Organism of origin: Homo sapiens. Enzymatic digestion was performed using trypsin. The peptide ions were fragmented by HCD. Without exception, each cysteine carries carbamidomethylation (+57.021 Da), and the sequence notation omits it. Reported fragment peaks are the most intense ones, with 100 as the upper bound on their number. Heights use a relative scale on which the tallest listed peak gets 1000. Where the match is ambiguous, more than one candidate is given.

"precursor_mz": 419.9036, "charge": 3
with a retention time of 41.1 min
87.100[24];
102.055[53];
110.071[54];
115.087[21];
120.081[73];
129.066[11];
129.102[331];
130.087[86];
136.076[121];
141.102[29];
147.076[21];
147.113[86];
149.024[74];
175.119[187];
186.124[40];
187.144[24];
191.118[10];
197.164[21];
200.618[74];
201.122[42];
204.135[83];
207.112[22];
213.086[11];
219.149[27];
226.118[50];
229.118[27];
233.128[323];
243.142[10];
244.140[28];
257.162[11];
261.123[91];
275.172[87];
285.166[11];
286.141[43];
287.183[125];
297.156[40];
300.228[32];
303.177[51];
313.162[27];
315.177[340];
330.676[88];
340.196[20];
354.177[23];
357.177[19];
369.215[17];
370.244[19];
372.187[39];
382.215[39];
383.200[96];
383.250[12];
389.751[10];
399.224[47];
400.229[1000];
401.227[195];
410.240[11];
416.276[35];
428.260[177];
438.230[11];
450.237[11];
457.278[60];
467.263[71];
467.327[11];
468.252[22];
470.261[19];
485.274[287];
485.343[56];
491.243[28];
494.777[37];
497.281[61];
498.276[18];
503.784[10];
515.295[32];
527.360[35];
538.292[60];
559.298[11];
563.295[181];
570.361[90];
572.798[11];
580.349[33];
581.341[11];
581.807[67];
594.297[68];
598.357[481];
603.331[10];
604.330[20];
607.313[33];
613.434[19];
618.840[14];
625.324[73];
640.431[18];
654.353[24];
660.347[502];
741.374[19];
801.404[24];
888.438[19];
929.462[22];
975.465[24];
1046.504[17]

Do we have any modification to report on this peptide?
No.

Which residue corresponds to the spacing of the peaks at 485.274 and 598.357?
Delta = 113.083; match: leucine or isoleucine (L/I) (residue mass 113.084).

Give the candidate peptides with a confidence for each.
KADIGLPYPQR
Match probability: 99%
Next best: none close

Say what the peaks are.
175.119 y1, 303.177 y2, 400.229 y3, 200.618 y3++, 563.295 y4, 660.347 y5, 330.676 y5++, 485.274 b5, 243.142 b5++, 598.357 b6, 285.166 y2-H2O, 383.200 y3-NH3, 297.156 b3-H2O, 410.240 b4-H2O, 467.263 b5-H2O, 468.252 b5-NH3, 580.349 b6-H2O, 457.278 a5, 570.361 a6, 201.122 internal-DI-CO, 226.118 internal-PQ, 229.118 internal-DI, 233.128 internal-PY-CO, 261.123 internal-PY, 286.141 internal-DIG, 357.177 internal-ADIG, 399.224 internal-DIGL, 136.076 Y immonium

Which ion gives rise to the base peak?
That's y3 at m/z 400.229, in other words the last 3 residues (PQR), charge 1+.

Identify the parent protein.
ZZ-type zinc finger-containing protein 3 (ZZZ3, Q8IYH5), residues 548 to 558.

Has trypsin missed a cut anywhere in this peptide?
1, on the C-terminal side of K1.